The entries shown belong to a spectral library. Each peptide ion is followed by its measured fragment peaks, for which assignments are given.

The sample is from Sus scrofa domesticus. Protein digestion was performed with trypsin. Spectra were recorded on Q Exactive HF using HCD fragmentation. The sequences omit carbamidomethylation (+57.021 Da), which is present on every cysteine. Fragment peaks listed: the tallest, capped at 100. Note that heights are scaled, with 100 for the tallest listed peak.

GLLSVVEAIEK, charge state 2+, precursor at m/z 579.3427
```
1) 100.05 | 5
2) 100.18 | 5
3) 110.07 | 24
4) 120.08 | 16
5) 129.10 | 7 y1-H2O
6) 136.07 | 7
7) 141.10 | 11
8) 143.12 | 27 a2
9) 147.11 | 7 y1
10) 160.78 | 6
11) 169.10 | 8
12) 171.11 | 13 b2
13) 173.13 | 6
14) 175.12 | 14
15) 214.34 | 12
16) 270.14 | 7
17) 270.40 | 5
18) 279.18 | 26
19) 300.15 | 8 VEA internal
20) 301.45 | 10
21) 324.15 | 7
22) 389.24 | 16 y3
23) 402.45 | 8
24) 409.24 | 8
25) 437.24 | 15
26) 460.29 | 22 y4
27) 486.26 | 7
28) 501.24 | 11
29) 529.24 | 39
30) 557.34 | 100
31) 614.33 | 11
32) 642.32 | 51
33) 656.40 | 7
34) 688.38 | 9 y6
35) 787.46 | 10 y7
36) 874.48 | 17 y8
37) 965.46 | 11
38) 1014.68 | 7
```
Probability: 0.99

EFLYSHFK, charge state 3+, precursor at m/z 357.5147
```
1) 104.05 | 22
2) 106.05 | 16
3) 110.07 | 15 immonium H
4) 116.53 | 7
5) 120.08 | 88 immonium F
6) 129.10 | 32 y1-H2O
7) 130.09 | 24 y1-NH3
8) 136.08 | 71 immonium Y
9) 143.12 | 8
10) 147.11 | 32 y1
11) 185.16 | 8
12) 186.09 | 13
13) 206.10 | 10
14) 208.09 | 7
15) 214.22 | 12
16) 214.25 | 15
17) 225.10 | 29
18) 231.11 | 36
19) 244.13 | 7
20) 249.12 | 7 a2
21) 249.16 | 13
22) 253.12 | 11
23) 262.14 | 30
24) 285.13 | 11
25) 287.01 | 16
26) 294.18 | 33 y2
27) 301.46 | 17
28) 321.11 | 100
29) 321.15 | 9
30) 339.12 | 25
31) 341.17 | 7 y5^2+
32) 341.27 | 7
33) 342.20 | 8
34) 372.17 | 15 SHF internal
35) 388.16 | 12 YSH internal
36) 402.84 | 9
37) 402.90 | 7
38) 431.24 | 10 y3
39) 432.24 | 15
40) 502.32 | 10
41) 518.27 | 33 y4
42) 581.33 | 13
43) 601.39 | 12
44) 681.33 | 15 y5
```
Probability: 0.99

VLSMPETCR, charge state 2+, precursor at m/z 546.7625
```
1) 102.06 | 6 immonium E
2) 104.05 | 14 immonium M
3) 110.07 | 17
4) 119.05 | 5
5) 120.08 | 31
6) 129.10 | 45
7) 130.09 | 7
8) 133.04 | 6 immonium C(cam)
9) 136.08 | 21
10) 147.11 | 16
11) 155.08 | 9
12) 155.71 | 6
13) 163.64 | 6
14) 169.13 | 6
15) 175.12 | 34 y1
16) 182.09 | 6
17) 185.16 | 63 a2
18) 191.08 | 6
19) 201.12 | 8 LS internal
20) 213.16 | 28 b2
21) 214.80 | 11
22) 215.11 | 7
23) 218.15 | 12
24) 242.15 | 7
25) 257.16 | 7
26) 261.16 | 16
27) 272.17 | 7
28) 272.64 | 8
29) 282.18 | 19 b3-H2O
30) 300.19 | 22 b3
31) 301.44 | 8
32) 317.17 | 6
33) 317.22 | 7
34) 329.19 | 10
35) 331.65 | 13 y5^2+
36) 334.21 | 9
37) 353.19 | 7
38) 398.17 | 6
39) 402.67 | 7
40) 402.74 | 8
41) 436.20 | 14 y3
42) 461.25 | 8
43) 496.33 | 6
44) 529.27 | 8
45) 544.27 | 30
46) 565.24 | 11 y4
47) 630.28 | 11
48) 645.26 | 12 y5-NH3
49) 662.29 | 99 y5
50) 793.32 | 11 y6
51) 880.36 | 100 y7
```
Probability: 0.99